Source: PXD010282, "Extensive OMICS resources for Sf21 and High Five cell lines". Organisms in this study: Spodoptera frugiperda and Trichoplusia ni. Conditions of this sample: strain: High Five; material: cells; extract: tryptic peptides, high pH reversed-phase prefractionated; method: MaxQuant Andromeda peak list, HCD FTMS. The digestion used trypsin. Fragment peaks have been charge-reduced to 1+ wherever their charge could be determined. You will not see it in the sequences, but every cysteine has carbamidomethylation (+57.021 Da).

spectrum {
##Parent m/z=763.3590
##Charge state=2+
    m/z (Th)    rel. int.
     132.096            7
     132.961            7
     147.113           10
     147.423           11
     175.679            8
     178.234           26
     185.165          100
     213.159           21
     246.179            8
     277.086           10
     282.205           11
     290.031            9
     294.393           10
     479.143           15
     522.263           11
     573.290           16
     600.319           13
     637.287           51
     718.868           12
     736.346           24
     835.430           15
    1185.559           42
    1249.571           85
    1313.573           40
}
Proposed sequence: LVSDEM[Oxidation]VVDM[Oxidation]IDK, almost certain, 99%
Molecular formula: C63H108N14O25S2 | Share of listed intensity explained: 71% | Bond coverage: 6 of 12 | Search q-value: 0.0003 | Source protein: Adenylate kinase (LOC113496813, A0A7E5VUG2) | Protein positions: 76-88
Fragment assignments: 147.11 -> y1 | 185.17 -> a2 | 213.16 -> b2 | 277.09 -> EM[Oxidation] internal | 479.14 -> SDEM[Oxidation] internal | 522.26 -> y4 | 573.29 -> y5-CH4SO | 637.29 -> y5 | 736.35 -> y6 | 835.43 -> y7 | 1249.57 -> y11-CH4SO | 1313.57 -> y11